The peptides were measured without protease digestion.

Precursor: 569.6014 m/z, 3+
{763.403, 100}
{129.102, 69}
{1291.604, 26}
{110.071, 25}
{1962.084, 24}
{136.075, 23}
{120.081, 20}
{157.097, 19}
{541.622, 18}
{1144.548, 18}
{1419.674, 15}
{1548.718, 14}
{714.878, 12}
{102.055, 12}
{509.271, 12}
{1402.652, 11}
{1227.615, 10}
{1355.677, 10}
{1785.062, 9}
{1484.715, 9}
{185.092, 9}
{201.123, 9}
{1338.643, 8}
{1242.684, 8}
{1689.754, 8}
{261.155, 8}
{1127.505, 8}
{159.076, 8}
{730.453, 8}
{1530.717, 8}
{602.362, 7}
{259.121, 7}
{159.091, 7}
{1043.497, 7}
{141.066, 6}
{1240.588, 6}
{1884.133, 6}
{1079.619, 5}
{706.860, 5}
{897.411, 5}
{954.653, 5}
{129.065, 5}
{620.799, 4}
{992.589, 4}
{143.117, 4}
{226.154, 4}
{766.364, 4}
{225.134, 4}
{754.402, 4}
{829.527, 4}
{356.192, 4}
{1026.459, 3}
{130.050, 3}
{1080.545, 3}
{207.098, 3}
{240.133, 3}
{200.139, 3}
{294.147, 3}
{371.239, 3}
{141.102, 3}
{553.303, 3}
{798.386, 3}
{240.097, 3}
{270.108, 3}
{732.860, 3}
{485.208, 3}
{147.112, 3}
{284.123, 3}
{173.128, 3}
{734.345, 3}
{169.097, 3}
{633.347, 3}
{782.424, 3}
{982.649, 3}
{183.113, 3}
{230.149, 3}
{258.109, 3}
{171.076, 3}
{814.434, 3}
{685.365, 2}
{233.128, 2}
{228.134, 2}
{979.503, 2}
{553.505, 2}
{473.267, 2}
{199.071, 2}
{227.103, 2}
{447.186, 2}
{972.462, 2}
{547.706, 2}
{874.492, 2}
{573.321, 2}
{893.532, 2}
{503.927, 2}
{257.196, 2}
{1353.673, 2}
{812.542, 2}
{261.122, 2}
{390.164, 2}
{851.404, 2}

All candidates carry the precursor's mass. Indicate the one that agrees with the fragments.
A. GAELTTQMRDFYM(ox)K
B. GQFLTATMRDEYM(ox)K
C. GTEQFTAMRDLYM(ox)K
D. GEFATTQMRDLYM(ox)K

C - GTEQFTAMRDLYM(ox)K. b and y ions that find a matching peak: 4 for A, 2 for B, 9 for C and 3 for D.

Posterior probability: 95%
Assigned peaks: y1+ = 147.112, y2+ = 294.147, y7+ = 972.462, y8+ = 1043.497, y9+ = 1144.548, y10+ = 1291.604, y11+ = 1419.674, y12+ = 1548.718, b2+ = 159.076, y1-H2O+ = 129.102, y2-CH4SO+ = 230.149, y8-CH4SO+ = 979.503, y9-CH4SO+ = 1080.545, y10-CH4SO+ = 1227.615, y11-CH4SO+ = 1355.677, y11-NH3+ = 1402.652, y12-CH4SO+ = 1484.715, y12-H2O+ = 1530.717, b2-H2O+ = 141.066, b3-H2O+ = 270.108, Imm-E = 102.055, Imm-F = 120.081, Imm-Y = 136.075